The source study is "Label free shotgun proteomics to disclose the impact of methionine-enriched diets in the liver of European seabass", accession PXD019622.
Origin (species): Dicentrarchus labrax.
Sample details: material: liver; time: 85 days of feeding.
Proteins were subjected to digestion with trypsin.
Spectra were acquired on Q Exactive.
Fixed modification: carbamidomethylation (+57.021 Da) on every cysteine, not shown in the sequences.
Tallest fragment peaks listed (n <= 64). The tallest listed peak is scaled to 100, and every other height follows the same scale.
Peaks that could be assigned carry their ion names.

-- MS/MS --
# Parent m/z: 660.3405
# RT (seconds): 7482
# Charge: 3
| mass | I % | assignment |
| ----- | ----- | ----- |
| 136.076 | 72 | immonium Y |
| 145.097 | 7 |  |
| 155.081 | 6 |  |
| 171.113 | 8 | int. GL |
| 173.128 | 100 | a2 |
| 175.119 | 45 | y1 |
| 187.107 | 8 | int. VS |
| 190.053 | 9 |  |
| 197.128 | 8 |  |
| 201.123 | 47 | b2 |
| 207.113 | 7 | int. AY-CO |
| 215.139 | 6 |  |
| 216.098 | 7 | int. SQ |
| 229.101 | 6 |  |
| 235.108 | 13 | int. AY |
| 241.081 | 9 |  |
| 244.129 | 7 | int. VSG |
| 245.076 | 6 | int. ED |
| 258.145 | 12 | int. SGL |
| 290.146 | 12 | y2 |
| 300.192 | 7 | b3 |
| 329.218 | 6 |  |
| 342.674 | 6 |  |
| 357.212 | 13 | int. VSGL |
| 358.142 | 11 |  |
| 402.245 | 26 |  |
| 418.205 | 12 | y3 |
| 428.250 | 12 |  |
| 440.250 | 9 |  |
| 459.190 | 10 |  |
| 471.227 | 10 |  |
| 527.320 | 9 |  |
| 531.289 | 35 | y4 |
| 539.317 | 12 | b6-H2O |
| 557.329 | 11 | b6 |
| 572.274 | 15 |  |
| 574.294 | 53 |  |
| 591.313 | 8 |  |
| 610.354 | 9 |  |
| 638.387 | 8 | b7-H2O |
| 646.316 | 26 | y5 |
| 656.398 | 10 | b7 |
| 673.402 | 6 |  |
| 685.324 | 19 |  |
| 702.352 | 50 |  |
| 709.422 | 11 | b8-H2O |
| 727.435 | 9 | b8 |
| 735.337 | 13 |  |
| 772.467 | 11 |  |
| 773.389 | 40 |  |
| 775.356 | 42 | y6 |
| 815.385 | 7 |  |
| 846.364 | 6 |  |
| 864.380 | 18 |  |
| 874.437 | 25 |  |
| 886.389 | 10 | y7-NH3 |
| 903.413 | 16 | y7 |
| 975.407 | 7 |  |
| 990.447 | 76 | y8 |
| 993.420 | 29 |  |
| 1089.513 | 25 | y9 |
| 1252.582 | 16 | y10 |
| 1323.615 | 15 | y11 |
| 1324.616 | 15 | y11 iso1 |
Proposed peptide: TVVSGLVAYVSQEDLQDR
Match confidence: confident
Modifications: none
Monoisotopic mass: 1978.0007 Da
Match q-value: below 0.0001
Protein's organism: Dicentrarchus labrax
Measured neutral mass: 1978.000 Da
Order not fixed by the main ion series: T1-V2, S4-L6